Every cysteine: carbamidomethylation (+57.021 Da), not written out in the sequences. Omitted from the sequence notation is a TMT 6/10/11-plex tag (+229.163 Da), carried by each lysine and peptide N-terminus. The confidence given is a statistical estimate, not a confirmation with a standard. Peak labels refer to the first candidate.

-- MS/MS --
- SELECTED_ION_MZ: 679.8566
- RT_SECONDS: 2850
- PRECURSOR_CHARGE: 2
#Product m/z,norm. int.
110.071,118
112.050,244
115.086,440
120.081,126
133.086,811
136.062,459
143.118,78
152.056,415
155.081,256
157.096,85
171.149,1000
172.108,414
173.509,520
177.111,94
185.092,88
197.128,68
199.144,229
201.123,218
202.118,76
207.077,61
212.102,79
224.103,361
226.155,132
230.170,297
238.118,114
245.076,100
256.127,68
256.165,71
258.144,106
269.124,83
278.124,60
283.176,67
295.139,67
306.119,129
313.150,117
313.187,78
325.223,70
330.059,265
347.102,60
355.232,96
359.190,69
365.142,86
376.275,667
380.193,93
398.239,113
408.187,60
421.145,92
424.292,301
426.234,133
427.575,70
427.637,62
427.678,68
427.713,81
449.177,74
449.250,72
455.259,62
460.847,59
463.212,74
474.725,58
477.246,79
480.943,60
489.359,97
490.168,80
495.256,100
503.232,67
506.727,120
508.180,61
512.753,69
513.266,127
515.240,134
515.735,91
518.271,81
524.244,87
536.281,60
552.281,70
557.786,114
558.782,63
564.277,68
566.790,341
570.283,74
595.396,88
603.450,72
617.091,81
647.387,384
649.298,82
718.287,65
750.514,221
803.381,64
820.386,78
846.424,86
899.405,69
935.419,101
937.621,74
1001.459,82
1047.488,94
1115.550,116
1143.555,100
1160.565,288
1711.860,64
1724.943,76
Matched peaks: no assignments
Top hit: none found

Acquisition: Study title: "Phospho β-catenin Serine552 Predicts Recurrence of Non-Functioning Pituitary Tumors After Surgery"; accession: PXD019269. Sampled organism(s): Homo sapiens. Sample conditions: material: pituitary tumour tissue; clinical group: non-functioning pituitary tumour; extract: TiO2 phosphopeptide enrichment; tmt channels: non-invasive/non-recurrent (126), invasive (127, 129), recurrent (130); fraction: bRPLC fraction 8. The proteins had been digested by trypsin. Fragment spectra were generated by HCD and measured on LTQ Orbitrap.